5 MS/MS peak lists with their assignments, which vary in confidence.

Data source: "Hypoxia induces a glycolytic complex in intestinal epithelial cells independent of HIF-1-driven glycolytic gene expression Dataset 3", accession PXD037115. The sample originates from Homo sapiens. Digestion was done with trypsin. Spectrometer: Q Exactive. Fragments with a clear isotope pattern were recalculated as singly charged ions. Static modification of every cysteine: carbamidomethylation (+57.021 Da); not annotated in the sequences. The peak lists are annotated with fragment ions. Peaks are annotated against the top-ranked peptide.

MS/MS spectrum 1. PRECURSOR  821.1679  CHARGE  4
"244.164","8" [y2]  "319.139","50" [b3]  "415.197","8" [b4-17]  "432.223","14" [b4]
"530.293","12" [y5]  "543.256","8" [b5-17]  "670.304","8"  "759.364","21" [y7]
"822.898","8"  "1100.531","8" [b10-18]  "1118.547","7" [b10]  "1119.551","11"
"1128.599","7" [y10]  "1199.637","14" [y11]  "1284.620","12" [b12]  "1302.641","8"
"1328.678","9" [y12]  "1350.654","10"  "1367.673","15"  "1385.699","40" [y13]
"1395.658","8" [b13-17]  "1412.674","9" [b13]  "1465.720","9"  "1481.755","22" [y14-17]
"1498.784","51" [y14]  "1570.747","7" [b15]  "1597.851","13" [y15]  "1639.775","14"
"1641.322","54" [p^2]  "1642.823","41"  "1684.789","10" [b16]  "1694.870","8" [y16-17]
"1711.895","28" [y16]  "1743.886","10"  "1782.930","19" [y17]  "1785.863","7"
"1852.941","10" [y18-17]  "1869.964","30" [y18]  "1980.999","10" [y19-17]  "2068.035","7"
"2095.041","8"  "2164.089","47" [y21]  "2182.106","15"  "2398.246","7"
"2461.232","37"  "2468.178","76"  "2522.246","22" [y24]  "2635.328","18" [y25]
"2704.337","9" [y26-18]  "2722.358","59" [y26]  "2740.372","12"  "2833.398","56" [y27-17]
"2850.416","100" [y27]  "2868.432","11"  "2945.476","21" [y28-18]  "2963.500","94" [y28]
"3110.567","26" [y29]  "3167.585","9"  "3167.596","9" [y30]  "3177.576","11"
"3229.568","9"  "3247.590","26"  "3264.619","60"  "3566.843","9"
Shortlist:
#1 NGFIQSLKDDPS(-18.01)QSANVLGEAQKLNDSQAPK, 40%
#2 NGFIQSLKDD(-18.01)PSQSANVLGEAQKLNDSQAPK, 15%
#3 NGFIQSLKD(-18.01)DPSQSANVLGEAQKLNDSQAPK, 15%
#4 NGFIQS(-18.01)LKDDPSQSANVLGEAQKLNDSQAPK, 10%
#5 anything else, 20%
The fragments leave the site open.

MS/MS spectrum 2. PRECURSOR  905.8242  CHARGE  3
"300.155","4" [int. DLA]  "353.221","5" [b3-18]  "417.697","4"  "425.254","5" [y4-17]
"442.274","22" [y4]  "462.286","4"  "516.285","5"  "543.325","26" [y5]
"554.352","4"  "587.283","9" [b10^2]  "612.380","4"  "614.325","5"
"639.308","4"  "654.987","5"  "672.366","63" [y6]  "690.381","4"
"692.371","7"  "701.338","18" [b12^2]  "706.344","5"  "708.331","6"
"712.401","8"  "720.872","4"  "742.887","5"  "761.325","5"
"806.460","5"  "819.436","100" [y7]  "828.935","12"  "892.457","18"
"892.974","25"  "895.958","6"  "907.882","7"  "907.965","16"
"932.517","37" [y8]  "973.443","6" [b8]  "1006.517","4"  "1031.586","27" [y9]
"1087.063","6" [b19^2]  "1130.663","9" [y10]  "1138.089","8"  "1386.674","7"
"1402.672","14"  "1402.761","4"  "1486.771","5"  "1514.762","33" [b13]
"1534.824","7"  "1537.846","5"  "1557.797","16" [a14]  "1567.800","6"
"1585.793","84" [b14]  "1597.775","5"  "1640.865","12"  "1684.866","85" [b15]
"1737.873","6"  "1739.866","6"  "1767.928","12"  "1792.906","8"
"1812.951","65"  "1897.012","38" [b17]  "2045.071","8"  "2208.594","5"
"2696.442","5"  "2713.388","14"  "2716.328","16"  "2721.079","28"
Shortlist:
#1 IKEDEDDKTVLDLAVVLFETAT(-18.01)LR, 25%
#2 IKEDEDDKTVLDLAVVLFET(-18.01)ATLR, 10%
#3 anything else, 65%
The fragments leave the site open.

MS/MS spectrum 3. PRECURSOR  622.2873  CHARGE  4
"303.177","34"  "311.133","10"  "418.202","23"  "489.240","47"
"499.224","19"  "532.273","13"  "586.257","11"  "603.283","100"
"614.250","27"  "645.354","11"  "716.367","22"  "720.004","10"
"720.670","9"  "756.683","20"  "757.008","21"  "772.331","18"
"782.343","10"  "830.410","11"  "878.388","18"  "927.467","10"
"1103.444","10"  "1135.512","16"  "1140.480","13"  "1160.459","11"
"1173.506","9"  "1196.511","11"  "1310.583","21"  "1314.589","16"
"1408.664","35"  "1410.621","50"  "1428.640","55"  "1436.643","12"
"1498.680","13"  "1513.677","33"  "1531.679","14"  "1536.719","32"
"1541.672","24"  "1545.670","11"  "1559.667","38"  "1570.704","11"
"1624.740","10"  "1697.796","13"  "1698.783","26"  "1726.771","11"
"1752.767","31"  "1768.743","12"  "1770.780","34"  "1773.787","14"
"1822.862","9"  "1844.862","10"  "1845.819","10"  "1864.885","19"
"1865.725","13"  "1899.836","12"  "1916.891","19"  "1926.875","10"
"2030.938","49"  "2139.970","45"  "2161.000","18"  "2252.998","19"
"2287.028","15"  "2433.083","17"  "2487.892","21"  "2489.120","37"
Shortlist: unknown

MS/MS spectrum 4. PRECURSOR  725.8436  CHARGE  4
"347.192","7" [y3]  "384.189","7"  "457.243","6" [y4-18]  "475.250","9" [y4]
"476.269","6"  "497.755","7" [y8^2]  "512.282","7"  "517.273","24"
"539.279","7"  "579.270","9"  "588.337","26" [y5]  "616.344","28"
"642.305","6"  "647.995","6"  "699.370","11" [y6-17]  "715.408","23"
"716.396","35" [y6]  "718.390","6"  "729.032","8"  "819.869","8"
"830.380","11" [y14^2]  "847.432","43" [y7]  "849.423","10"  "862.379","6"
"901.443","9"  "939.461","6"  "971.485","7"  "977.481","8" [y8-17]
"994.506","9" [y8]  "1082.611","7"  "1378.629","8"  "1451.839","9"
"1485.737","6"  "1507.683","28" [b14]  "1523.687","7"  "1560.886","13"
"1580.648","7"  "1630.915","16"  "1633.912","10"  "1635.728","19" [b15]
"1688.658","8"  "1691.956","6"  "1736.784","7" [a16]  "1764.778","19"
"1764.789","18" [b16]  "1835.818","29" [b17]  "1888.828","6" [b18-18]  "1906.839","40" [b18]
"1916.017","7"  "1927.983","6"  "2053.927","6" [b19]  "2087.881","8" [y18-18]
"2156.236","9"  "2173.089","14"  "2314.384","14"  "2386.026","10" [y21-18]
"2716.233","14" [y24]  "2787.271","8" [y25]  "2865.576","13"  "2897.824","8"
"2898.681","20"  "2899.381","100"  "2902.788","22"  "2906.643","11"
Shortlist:
#1 IAAQLQGIEADMLDQEAAFMQIQEAK plus a potassium ion in place of a proton (+37.956 Da), site not determined, 90%

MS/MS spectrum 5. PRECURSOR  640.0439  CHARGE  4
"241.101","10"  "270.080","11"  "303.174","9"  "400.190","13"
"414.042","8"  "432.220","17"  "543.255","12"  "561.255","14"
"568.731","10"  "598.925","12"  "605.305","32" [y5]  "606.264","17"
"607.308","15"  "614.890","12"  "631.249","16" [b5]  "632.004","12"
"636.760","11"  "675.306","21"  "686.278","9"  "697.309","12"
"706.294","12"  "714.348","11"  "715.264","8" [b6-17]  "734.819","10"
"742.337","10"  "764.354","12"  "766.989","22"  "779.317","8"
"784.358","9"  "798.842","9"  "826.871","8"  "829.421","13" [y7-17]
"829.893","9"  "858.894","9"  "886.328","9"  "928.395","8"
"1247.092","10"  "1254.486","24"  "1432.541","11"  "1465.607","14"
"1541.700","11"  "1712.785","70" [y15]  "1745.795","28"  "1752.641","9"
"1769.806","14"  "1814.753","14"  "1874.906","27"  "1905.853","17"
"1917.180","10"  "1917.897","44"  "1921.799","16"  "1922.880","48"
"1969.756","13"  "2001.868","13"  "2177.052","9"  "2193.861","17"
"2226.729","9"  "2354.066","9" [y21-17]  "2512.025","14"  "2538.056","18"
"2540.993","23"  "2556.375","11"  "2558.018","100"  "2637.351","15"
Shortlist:
#1 WNTDNTLGTEIAIEDQICQGLK, carrying a calcium ion in place of two protons (+37.947 Da) at an undetermined site, 40%
#2 anything else, 60%